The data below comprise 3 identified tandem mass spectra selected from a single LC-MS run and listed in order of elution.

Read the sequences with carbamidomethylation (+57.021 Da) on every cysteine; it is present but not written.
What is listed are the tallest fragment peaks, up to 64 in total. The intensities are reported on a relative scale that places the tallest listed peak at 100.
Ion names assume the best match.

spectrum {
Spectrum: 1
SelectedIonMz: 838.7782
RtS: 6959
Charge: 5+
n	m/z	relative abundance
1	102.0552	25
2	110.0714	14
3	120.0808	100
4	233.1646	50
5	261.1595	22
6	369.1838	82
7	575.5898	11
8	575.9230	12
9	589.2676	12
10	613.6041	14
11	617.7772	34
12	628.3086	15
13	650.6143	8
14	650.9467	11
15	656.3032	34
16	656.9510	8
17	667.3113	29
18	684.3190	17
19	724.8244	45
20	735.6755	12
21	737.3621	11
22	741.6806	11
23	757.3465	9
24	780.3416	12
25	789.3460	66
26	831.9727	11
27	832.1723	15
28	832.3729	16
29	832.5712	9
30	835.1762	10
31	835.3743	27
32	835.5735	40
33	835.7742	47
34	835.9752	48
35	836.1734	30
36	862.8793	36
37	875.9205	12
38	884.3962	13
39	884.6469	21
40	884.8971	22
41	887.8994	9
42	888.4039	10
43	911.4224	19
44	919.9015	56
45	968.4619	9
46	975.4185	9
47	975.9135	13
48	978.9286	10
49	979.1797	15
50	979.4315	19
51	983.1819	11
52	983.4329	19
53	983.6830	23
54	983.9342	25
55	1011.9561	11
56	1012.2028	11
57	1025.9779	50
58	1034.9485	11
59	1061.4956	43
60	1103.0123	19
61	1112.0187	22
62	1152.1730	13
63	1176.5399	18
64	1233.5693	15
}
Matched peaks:
| m/z | ion |
|---|---|
| 737.3621 | y6 |
| 369.1838 | y6++ |
| 589.2676 | y10++ |
| 617.7772 | y11++ +G |
| 667.3113 | y12++ +V |
| 724.8244 | y13++ +D |
| 789.3460 | y14++ +E |
| 862.8793 | y15++ +F |
| 575.5898 | y15+++ |
| 919.9015 | y16++ +N |
| 613.6041 | y16+++ |
| 1034.9485 | y18++ +TE |
| 261.1595 | b2 +FL |
| 656.3032 | b5 +EEH |
| 875.9205 | b15++ |
| 968.4619 | b18++ +AGG |
| 1025.9779 | b19++ +D |
| 684.3190 | b19+++ |
| 1061.4956 | b20++ +A |
| 1112.0187 | b21++ +T |
| 741.6806 | b21+++ |
| 1176.5399 | b22++ +E |
| 1233.5693 | b23++ +N |
| 757.3465 | y14-CH4SO++ |
| 780.3416 | y14-H2O++ |
| 887.8994 | y16-CH4SO++ |
| 975.4185 | y17-H2O++ |
| 975.9135 | y17-NH3++ |
| 1103.0123 | b21-H2O++ |
| 233.1646 | a2 |
| 628.3086 | a5 |
| 835.1762 | parent-H2O^5 |
| 835.3743 | parent-NH3^5 |
| 102.0552 | imm(E) |
| 110.0714 | imm(H) |
| 120.0808 | imm(F) |
| 575.9230 | y15+++ iso1 |
| 835.5735 | parent-NH3^5 iso1 |
| 835.7742 | parent-NH3^5 iso2 |
| 835.9752 | parent-NH3^5 iso3 |
| 888.4039 | y16-CH4SO++ iso1 |
Peptide call: FLEEHPGGEEVLREQAGGDATENFEDVGHSTDAREM[+15.9949]SK
Chance of being right: 90%
Mass error: -0.5 ppm; Bonds covered: 15 of 37; Taxon: Homo sapiens; Neutral mass: 4188.855 Da

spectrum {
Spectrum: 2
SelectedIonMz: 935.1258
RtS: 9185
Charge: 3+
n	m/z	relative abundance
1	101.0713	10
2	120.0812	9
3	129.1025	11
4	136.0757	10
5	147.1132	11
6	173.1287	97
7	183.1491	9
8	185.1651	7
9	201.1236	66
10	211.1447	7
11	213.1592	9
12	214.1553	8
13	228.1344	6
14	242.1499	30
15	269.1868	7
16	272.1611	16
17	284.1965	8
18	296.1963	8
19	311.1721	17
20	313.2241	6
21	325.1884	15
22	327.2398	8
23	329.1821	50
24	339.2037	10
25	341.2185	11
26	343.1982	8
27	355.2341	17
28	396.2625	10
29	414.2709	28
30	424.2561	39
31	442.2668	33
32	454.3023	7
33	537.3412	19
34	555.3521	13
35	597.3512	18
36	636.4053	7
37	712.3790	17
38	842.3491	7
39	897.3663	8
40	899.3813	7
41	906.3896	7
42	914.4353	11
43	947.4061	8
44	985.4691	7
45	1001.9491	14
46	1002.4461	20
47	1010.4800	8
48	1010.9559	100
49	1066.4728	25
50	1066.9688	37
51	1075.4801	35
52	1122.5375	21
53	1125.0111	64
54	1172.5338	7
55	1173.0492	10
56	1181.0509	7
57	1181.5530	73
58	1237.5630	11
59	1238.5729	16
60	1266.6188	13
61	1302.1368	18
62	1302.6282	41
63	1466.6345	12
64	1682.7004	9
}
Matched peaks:
| m/z | ion |
|---|---|
| 147.1132 | y1 +K |
| 597.3512 | y4 +FFR |
| 712.3790 | y5 +D |
| 914.4353 | y7 +SD |
| 985.4691 | y8 +A |
| 1122.5375 | y9 +H |
| 1237.5630 | y10 +N[+0.9840] |
| 1466.6345 | y13 +GGD |
| 1682.7004 | y15 +SE |
| 1010.9559 | y18++ +PIQ |
| 1075.4801 | y19++ +E |
| 1125.0111 | y20++ +V |
| 1181.5530 | y21++ +I |
| 1302.1368 | y24++ +AGI |
| 201.1236 | b2 +TV |
| 272.1611 | b3 +A |
| 329.1821 | b4 +G |
| 442.2668 | b5 +I |
| 555.3521 | b6 +I |
| 129.1025 | y1-H2O |
| 897.3663 | y16-NH3++ |
| 1001.9491 | y18-H2O++ |
| 1002.4461 | y18-NH3++ |
| 1066.4728 | y19-H2O++ |
| 1066.9688 | y19-NH3++ |
| 1173.0492 | y21-NH3++ |
| 311.1721 | b4-H2O |
| 424.2561 | b5-H2O |
| 537.3412 | b6-H2O |
| 636.4053 | b7-H2O |
| 173.1287 | a2 |
| 414.2709 | a5 |
| 183.1491 | internal-PI-CO |
| 185.1651 | internal-IV-CO |
| 211.1447 | internal-PI |
| 213.1592 | internal-IV |
| 214.1553 | internal-IQ-CO |
| 228.1344 | internal-VAG |
| 242.1499 | internal-IQ |
| 284.1965 | internal-GII |
| 339.2037 | internal-PIQ |
| 341.2185 | internal-VAGI |
| 355.2341 | internal-AGII |
| 101.0713 | imm(Q) |
| 120.0812 | imm(F) |
| 1238.5729 | y10 iso1 |
| 1302.6282 | y24++ iso1 |
Peptide call: TVAGIIVEPIQSEGGDN[+0.9840]HASDDFFRK
Chance of being right: 99%
Mass error: +3.4 ppm; Bonds covered: 16 of 25; Taxon: Homo sapiens; Neutral mass: 2802.356 Da

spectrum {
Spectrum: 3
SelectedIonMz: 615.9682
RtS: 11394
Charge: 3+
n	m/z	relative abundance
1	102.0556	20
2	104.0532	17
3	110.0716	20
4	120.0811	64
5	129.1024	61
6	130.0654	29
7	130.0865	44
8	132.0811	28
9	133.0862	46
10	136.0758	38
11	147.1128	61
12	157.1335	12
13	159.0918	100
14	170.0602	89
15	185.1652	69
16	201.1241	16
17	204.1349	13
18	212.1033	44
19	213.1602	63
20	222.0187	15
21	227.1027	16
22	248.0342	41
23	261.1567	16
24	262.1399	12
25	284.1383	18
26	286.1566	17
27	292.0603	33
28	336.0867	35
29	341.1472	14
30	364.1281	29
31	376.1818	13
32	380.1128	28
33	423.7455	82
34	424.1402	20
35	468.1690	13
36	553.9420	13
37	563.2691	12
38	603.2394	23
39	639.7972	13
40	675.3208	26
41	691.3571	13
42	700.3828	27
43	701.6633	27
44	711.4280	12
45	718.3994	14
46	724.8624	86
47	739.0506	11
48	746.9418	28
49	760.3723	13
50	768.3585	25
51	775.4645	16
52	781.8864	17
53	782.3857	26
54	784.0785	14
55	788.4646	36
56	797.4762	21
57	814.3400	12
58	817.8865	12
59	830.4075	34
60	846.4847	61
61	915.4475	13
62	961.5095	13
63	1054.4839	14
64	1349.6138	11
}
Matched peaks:
| m/z | ion |
|---|---|
| 147.1128 | y1 +K |
| 262.1399 | y2 +D |
| 846.4847 | y7 |
| 423.7455 | y7++ |
| 961.5095 | y8 +D |
| 724.8624 | y12++ |
| 781.8864 | y13++ +N |
| 830.4075 | y14++ +P |
| 553.9420 | y14+++ |
| 284.1383 | b2 +WP |
| 129.1024 | y1-H2O |
| 130.0865 | y1-NH3 |
| 341.1472 | internal-NPE |
| 603.2394 | internal-PENFD |
| 700.3828 | internal-PARFLD |
| 102.0556 | imm(E) |
| 120.0811 | imm(F) |
| 159.0918 | imm(W) |
| 782.3857 | y13++ iso1 |
Peptide call: WPNPENFDPARFLDK
Chance of being right: 99%
Mass error: -1.0 ppm; Bonds covered: 7 of 14; Taxon: Homo sapiens; Neutral mass: 1844.883 Da

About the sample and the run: The origin of the sample is Homo sapiens. Conditions of this sample: method: Q Exactive, LC-MS/MS. Digestion: trypsin. The fragmentation method was HCD.